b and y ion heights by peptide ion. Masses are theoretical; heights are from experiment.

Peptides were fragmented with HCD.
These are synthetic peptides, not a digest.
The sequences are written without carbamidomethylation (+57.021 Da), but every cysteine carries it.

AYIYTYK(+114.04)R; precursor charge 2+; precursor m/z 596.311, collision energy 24
175.119 40 y1
235.108 519 b2
348.192 270 b3
417.257 50 y2
422.719 60 y5^2
479.261 230 y6^2
511.255 30 b4
560.793 60 y7^2
580.320 150 y3
612.303 20 b5
681.368 470 y4
844.431 999 y5
957.515 420 y6
1017.504 20 b7

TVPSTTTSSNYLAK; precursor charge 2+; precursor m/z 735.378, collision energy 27
147.113 10 y1
201.123 40 b2
218.150 20 y2
635.320 999 y12^2
695.372 20 y6
782.404 40 y7
883.452 50 y8
984.500 50 y9
1085.547 60 y10
1172.579 50 y11
1269.632 110 y12

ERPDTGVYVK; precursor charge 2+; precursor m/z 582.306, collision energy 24
147.113 709 y1
246.181 450 y2
286.151 240 b2
378.188 130 b7^2
409.245 260 y3
439.735 70 y8^2
459.719 340 b8^2
498.231 569 b4
509.254 150 b9^2
517.785 959 y9^2
565.334 20 y5
599.278 20 b5
656.300 80 b6
666.382 410 y6
755.368 709 b7
878.462 350 y8
918.432 999 b8
1017.500 809 b9

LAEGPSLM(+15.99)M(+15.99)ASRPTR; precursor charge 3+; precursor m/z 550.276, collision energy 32
175.119 70 y1
185.128 788 b2
314.171 84 b3
371.193 42 b4
373.219 56 y3
417.716 56 y7^2
491.234 295 y8^2
547.776 169 y9^2
591.292 239 y10^2
639.818 535 y11^2
668.329 957 y12^2
732.850 999 y13^2
768.369 535 y14^2

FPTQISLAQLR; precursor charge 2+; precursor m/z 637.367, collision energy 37
175.119 220 y1
245.128 240 b2
288.203 70 y2
346.176 90 b3
416.262 90 y3
474.235 90 b4
487.299 260 y4
563.833 50 y10^2
587.319 20 b5
600.383 200 y5
687.415 999 y6
800.499 599 y7
928.557 370 y8
1029.605 500 y9
1126.658 60 y10

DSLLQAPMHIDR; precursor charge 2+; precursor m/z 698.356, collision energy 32
175.119 330 y1
203.066 110 b2
290.146 90 y2
316.150 450 b3
384.695 30 y6^2
403.230 80 y3
429.234 140 b4
484.243 40 y8^2
540.289 70 y4
540.785 30 y9^2
628.330 30 b6
671.329 40 y5
768.382 999 y6
839.419 739 y7
967.478 679 y8
1080.562 300 y9

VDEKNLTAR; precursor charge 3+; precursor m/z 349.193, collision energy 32
175.119 410 y1
215.103 50 b2
246.156 250 y2
347.204 500 y3
351.716 90 y6^2
436.230 20 b8^2
460.288 480 y4
473.751 50 y8^2
574.331 999 y5
586.283 40 b5
702.426 220 y6
831.468 20 y7

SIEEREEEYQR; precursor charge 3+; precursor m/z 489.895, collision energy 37
175.119 380 y1
201.123 140 b2
303.178 80 y2
466.241 190 y3
505.239 130 y7^2
569.760 340 y8^2
595.283 130 y4
634.281 999 y9^2
690.823 50 y10^2
724.326 110 y5
853.369 130 y6